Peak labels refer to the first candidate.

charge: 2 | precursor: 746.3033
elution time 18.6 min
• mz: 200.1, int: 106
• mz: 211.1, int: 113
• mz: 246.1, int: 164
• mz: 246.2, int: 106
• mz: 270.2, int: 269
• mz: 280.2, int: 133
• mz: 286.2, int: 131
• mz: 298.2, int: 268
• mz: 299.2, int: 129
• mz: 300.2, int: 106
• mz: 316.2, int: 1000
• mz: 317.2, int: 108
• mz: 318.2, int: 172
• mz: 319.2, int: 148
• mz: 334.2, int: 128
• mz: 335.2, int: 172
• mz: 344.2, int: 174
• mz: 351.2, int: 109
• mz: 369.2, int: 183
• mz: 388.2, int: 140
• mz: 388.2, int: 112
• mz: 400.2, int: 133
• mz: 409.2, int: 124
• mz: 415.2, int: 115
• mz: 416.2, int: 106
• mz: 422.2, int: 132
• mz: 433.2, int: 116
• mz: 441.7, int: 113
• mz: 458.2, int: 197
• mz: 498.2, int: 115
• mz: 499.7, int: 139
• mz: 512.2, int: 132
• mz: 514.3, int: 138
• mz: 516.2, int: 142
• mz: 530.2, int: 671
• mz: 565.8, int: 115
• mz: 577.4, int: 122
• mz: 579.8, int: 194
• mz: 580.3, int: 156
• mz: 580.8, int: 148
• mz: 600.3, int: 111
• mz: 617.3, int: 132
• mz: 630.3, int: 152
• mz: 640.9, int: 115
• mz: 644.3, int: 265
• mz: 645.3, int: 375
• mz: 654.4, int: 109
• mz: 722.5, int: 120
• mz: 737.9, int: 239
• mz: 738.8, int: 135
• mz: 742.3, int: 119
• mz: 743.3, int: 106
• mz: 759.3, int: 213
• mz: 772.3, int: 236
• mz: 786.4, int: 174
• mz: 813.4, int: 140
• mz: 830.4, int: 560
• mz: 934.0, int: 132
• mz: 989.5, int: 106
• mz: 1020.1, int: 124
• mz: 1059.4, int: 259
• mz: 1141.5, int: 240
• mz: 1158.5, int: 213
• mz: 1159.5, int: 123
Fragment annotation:
m/z 334.2: y2+ +EW
m/z 433.2: y3+ +V
m/z 316.2: b2+ +EW
m/z 516.2: b4+ +AE
m/z 645.3: b5+ +E
m/z 759.3: b6+ +N
m/z 830.4: b7+ +A
m/z 1059.4: b9+ +DN
m/z 1158.5: b10+ +V
m/z 415.2: y3-H2O+
m/z 530.2: y4-NH3+
m/z 644.3: y5-H2O+
m/z 298.2: b2-H2O+
m/z 369.2: b3-H2O+
m/z 498.2: b4-H2O+
m/z 742.3: b6-NH3+
m/z 813.4: b7-NH3+
m/z 1141.5: b10-NH3+
m/z 617.3: a5+
Best match: EWAEENADNVEW - confident
Mods: none
Theoretical neutral mass: 1490.5950 Da
Explained intensity: 45%
Bonds covered: 7 of 11
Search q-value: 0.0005
Specificity: one end was not made by the enzyme

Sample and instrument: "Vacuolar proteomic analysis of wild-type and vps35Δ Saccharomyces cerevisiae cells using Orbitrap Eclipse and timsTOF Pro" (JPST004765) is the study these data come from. The sample was prepared from Saccharomyces cerevisiae. The sample: strain: BY4741; material: isolated vacuoles; genotype: vps35 deletion; time: stationary phase. The sample was digested using trypsin. Low-resolution MS/MS; allow 0.5 m/z on fragment masses.